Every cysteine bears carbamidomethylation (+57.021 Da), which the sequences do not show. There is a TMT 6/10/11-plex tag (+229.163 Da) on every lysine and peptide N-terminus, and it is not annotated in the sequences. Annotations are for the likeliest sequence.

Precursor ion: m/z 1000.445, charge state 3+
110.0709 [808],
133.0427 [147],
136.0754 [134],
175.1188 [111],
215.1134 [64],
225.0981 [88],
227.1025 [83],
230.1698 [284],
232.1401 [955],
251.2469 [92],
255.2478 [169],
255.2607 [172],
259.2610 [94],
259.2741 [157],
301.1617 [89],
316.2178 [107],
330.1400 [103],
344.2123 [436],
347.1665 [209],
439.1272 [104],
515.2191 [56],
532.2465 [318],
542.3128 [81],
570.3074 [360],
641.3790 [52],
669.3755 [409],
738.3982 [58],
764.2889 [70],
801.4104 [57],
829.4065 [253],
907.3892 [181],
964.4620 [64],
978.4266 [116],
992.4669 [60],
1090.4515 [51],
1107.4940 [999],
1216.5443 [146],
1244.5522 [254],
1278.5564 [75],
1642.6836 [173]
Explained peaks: y1 +R 175.1188; y2 +G 232.1401; y3 +N(+0.98) 347.1665; y5 +NA 532.2465; y8 +PYD 907.3892; y9 +A 978.4266; y15 1642.6836; b1 +N 344.2123; b3 +PE 570.3074; b4 +V 669.3755; b5 +C 829.4065; b6 +Y 992.4669; b7 +D 1107.4940; b8 +H 1244.5522; y2-NH3 215.1134; y3-NH3 330.1400; y5-NH3 515.2191; a1 316.2178; a3 542.3128; a4 641.3790; a5 801.4104; internal PE 227.1025; internal CYD 439.1272; internal PEVCYD 764.2889; imm. H 110.0709; imm. C(cam) 133.0427; imm. Y 136.0754; intact tag 230.1698
Sequences that fit:
1) NPEVCYDHIGCFSNVAPYDNAN(+0.98)GR: almost certain, 99%
Mods: deamidation on N22
Share of listed intensity explained: 85%
Bonds covered: 14 of 23
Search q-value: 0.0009
Measured neutral mass: 2998.313 Da
Residues whose order the peaks leave open: P2-E3, G10-V15, P17-D19, N20-A21

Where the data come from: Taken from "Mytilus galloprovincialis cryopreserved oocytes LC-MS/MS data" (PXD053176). Biological source: Mytilus galloprovincialis. Sample details: material: oocytes; multiplexed conditions: seawater control, DMSO 1.5 M, ethylene glycol 1.5 M, each cryoprotectant with flash freezing or monitored slow freezing; fraction: 3. Proteins were subjected to digestion with trypsin. These spectra were measured on LTQ Orbitrap Elite.